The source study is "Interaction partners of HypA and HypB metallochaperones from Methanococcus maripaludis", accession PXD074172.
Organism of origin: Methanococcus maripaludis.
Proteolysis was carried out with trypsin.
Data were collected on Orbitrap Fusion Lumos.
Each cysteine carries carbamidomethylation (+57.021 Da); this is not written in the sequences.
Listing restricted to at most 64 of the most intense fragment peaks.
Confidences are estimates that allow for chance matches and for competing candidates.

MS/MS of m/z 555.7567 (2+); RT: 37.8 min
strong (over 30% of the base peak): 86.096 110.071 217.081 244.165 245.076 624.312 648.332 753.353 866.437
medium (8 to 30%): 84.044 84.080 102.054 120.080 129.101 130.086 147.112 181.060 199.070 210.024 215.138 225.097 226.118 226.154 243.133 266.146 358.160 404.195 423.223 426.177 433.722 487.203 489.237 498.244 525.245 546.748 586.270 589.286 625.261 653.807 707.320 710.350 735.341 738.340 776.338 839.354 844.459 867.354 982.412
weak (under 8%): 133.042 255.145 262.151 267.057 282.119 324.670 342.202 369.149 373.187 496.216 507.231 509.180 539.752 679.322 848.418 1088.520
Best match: none found
Measured neutral mass: 1109.499 Da